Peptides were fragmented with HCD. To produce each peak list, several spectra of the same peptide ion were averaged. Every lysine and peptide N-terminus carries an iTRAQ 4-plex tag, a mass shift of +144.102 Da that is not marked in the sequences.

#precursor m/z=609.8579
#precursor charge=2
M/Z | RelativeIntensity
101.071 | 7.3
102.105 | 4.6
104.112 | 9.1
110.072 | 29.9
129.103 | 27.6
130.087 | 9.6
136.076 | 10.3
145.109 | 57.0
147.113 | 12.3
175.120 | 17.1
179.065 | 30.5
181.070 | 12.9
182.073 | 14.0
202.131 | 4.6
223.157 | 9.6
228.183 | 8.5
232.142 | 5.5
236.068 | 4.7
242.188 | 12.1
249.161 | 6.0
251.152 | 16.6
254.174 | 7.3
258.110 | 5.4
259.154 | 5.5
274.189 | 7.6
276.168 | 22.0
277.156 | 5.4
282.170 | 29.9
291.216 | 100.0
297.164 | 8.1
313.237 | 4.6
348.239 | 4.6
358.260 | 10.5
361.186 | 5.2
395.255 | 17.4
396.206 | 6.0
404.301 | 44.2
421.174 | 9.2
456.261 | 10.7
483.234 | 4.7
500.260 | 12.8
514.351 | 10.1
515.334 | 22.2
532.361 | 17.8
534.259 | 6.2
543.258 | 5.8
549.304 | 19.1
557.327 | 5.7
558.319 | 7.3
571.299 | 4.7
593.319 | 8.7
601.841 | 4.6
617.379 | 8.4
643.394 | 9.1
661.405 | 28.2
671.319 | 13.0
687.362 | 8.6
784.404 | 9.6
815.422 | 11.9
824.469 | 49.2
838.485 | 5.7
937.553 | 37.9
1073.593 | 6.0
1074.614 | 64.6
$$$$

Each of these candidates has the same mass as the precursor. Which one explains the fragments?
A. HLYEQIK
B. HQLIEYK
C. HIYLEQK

HLYEQIK (A). Count the b and y ions that match: 11 for A, 3 for B and 7 for C.

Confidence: very strong
Fragment annotation: 101.071 (Q immonium) | 110.072 (H immonium) | 136.076 (Y immonium) | 145.109 (whole tag) | 249.161 (internal LY-CO) | 254.174 (a1) | 258.110 (internal EQ) | 274.189 (y1-NH3) | 277.156 (internal LY) | 282.170 (b1) | 291.216 (y1) | 395.255 (b2) | 404.301 (y2) | 421.174 (internal YEQ) | 514.351 (y3-H2O) | 515.334 (y3-NH3) | 532.361 (y3) | 534.259 (internal LYEQ) | 558.319 (b3) | 643.394 (y4-H2O) | 661.405 (y4) | 687.362 (b4) | 815.422 (b5) | 824.469 (y5) | 937.553 (y6)